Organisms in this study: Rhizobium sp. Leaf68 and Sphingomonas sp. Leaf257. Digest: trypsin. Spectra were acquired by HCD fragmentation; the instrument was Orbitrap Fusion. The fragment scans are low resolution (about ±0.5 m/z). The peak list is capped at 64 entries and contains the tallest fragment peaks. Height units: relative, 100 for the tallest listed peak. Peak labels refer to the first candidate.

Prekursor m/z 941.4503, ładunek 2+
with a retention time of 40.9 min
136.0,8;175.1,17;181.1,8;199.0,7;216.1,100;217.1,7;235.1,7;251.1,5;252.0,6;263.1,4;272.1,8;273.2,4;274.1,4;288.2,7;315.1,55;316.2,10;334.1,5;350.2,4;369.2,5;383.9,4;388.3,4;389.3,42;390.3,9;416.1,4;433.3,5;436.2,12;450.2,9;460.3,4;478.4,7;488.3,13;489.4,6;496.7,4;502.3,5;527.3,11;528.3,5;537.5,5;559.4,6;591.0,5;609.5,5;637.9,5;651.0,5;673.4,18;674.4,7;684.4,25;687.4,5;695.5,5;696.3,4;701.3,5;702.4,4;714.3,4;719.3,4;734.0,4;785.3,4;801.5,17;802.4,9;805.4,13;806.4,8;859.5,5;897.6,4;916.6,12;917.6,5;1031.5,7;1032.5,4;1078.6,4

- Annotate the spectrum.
  175.1 (y1) | 288.2 (y2) | 389.3 (y3) | 488.3 (y4) | 559.4 (y5) | 673.4 (y6) | 801.5 (y7) | 216.1 (b2) | 315.1 (b3) | 478.4 (b4) | 897.6 (y8-H2O) | 460.3 (b4-H2O) | 719.3 (b7-H2O) | 450.2 (a4) | 136.0 (immonium Y) | 390.3 (y3 M+1) | 674.4 (y6 M+1) | 802.4 (y7 M+1)

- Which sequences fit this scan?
  SQVYSTADDNQNAVTIR [secure]

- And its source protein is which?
  Chaperone protein DnaK (dnaK, A0A7Y7QSV5, Sphingomonas sanguinis), residues 418 to 434.